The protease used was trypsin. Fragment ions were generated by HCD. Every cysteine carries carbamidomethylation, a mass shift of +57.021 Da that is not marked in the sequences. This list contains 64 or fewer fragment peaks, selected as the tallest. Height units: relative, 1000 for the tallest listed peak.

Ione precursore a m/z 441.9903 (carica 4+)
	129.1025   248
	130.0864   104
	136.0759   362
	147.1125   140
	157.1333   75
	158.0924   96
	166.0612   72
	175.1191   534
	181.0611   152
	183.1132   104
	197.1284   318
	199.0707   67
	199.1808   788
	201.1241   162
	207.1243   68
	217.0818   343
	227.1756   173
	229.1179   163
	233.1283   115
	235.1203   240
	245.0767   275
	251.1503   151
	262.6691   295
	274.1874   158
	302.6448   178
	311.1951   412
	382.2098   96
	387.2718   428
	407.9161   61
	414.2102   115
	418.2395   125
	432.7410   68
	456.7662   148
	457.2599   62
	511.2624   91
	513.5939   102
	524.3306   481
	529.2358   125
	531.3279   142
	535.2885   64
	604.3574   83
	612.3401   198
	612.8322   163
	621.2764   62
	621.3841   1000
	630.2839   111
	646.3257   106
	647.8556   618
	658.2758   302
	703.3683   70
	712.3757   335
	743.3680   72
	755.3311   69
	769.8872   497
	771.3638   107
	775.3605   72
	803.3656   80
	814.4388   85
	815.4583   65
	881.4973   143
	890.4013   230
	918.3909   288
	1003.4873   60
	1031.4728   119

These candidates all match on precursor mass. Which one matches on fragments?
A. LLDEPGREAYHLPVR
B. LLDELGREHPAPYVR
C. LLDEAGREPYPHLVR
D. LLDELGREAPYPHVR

Answer: C
A count of matched b and y ions gives 9 for A, 7 for B, 14 for C and 7 for D.

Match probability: 99%
Interpreted peaks: 175.1191 y1 | 274.1874 y2 | 387.2718 y3 | 524.3306 y4 | 262.6691 y4^2+ | 621.3841 y5 | 311.1951 y5^2+ | 881.4973 y7 | 612.3401 y10^2+ | 647.8556 y11^2+ | 712.3757 y12^2+ | 769.8872 y13^2+ | 513.5939 y13^3+ | 227.1756 b2 | 158.0924 y1-17 | 604.3574 y5-17 | 432.7410 y7-17^2+ | 703.3683 y12-18^2+ | 199.1808 a2 | 201.1241 LD-28 internal | 207.1243 PH-28 internal | 217.0818 DE-28 internal | 229.1179 LD internal | 235.1203 PH internal | 245.0767 DE internal | 251.1503 HL internal | 414.2102 EAGR internal | 136.0759 immonium Y